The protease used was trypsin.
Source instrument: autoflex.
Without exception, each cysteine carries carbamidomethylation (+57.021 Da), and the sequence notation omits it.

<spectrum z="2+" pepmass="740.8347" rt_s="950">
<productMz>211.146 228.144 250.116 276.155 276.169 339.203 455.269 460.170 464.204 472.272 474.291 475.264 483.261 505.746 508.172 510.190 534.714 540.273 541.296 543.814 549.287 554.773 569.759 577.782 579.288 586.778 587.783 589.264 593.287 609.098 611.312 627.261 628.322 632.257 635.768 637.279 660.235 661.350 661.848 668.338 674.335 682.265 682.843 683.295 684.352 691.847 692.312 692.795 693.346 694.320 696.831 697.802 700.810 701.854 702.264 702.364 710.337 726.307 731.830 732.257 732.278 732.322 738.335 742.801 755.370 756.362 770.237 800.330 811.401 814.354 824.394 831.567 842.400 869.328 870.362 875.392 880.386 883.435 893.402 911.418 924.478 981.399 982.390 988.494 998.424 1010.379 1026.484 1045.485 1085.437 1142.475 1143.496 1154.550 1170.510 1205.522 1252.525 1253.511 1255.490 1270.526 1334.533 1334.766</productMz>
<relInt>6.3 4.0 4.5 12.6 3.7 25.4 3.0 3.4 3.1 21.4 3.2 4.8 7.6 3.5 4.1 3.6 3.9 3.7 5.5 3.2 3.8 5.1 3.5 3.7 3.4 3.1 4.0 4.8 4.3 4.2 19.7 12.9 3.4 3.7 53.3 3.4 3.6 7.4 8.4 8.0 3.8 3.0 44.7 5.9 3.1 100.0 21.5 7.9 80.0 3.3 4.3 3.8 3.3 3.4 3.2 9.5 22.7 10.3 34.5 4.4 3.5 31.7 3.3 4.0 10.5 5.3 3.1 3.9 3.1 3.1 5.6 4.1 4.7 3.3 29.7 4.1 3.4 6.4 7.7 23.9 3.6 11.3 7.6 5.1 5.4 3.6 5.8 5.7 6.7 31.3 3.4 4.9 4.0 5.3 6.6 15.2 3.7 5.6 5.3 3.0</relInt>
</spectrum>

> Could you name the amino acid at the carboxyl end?
Lysine, K.

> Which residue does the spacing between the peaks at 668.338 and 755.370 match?
With a residue mass of 87.032, serine (S) matches the gap of 87.032.

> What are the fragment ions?
276.155 = y2 +EK, 472.272 = y4 +PV, 726.307 = y6 +SS[+79.9663], 870.362 = y8 +GS, 998.424 = y9 +Q, 1085.437 = y10 +S, 1142.475 = y11 +G, 1270.526 = y12 +Q, 635.768 = y12^2, 692.312 = y13^2 +I, 211.146 = b2 +PI, 339.203 = b3 +Q, 483.261 = b5 +GS, 611.312 = b6 +Q, 668.338 = b7 +G, 755.370 = b8 +S, 842.400 = b9 +S, 1205.522 = b12 +S[+79.9663]PV, 541.296 = y5-H3PO4, 628.322 = y6-H3PO4, 981.399 = y9-NH3, 534.714 = y10-NH3^2, 1252.525 = y12-H2O, 1253.511 = y12-NH3, 586.778 = y12-H3PO4^2, 627.261 = y12-NH3^2, 683.295 = y13-H2O^2, 738.335 = b8-NH3, 824.394 = b9-H2O, 911.418 = b10-H3PO4, 691.847 = precursor-H3PO4^2, 731.830 = precursor-H2O^2, 732.322 = precursor-NH3^2

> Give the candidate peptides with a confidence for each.
1. PIQGSQGSSS[+79.9663]PVEK - 0.98

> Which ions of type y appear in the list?
y2, y4, y6, y8, y9, y10, y11, y12 and y13.

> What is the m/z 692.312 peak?
m/z 692.312 is labelled y13^2, which refers to the last 13 residues (IQGSQGSSSPVEK), charge 2+.

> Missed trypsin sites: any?
None.